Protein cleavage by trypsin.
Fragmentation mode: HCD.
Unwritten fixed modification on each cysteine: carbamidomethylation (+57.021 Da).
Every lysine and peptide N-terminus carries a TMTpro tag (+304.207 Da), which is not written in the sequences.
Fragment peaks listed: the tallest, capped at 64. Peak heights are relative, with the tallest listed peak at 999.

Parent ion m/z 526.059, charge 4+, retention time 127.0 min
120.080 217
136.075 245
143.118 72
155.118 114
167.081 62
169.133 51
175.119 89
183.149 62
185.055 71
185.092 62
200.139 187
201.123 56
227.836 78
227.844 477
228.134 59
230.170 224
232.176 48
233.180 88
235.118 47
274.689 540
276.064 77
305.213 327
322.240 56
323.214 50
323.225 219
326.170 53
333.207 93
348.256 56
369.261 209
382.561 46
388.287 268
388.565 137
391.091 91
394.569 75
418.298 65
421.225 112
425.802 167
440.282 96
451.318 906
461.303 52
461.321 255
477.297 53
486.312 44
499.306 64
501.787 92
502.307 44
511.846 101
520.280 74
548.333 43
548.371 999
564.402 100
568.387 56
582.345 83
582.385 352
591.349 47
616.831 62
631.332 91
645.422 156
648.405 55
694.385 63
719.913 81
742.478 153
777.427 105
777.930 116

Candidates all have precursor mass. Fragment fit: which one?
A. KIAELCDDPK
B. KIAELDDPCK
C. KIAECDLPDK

KIAELCDDPK, choice A.

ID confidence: confident, 99%
Identified fragments:
ion	m/z
y2++	274.689
cleaved tag	305.213
b1++	369.261
internal-CDD	391.091
b2++	425.802
y1+	451.318
b3++	461.321
y2+	548.371
b5++	582.385
b7++	719.913
b8++	777.427
b8++ 13C	777.930